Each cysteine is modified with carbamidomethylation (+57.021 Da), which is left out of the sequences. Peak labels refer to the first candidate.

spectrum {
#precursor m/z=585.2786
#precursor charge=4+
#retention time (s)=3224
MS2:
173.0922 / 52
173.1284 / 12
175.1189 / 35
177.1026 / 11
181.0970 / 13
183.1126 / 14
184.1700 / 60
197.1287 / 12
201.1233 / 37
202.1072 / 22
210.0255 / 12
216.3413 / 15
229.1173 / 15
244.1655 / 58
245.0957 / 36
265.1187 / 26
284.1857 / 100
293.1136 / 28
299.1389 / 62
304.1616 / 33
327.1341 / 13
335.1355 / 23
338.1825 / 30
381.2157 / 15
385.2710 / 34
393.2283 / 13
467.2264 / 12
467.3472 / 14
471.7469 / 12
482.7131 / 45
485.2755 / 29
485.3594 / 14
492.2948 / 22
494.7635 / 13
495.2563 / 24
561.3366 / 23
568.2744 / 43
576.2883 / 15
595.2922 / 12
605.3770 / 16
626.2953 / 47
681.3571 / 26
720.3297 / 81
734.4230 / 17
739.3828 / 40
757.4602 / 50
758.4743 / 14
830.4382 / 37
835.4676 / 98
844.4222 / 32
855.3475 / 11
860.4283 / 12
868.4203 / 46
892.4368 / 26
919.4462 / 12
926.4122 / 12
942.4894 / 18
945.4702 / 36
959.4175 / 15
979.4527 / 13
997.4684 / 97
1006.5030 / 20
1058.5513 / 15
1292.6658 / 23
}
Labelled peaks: 175.1189 y1 | 299.1389 a2 | 327.1341 b2 | 338.1825 y2 | 467.2264 y3 | 568.2744 y4 | 595.2922 y14³⁺ | 681.3571 y5 | 844.4222 y6 | 892.4368 y14²⁺ | 945.4702 y7 | 1006.5030 y16²⁺ | 1058.5513 y8 | 1292.6658 y10
Potential peptides:
* YYEVSM[Oxidation]EKPHLTYLTEYR (confidence 0.90)
Calculated mass: 2337.0987 Da
Error: -5.7 ppm
Share of listed intensity explained: 21%
Cleavages seen: 11 of 17
Protein match: Coronin-2A (Coro2a, Q8C0P5)
Organism: Mus musculus
Observed mass: 2337.085 Da
Residues the ladder does not order: E3-V4, S5-K8, P9-H10

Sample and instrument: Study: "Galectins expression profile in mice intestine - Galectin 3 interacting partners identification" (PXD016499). Origin (species): Mus musculus. Sample conditions: strain: C57BL/6; material: jejunum enterocytes. Digestion protease: trypsin. Peptide fragmentation: HCD.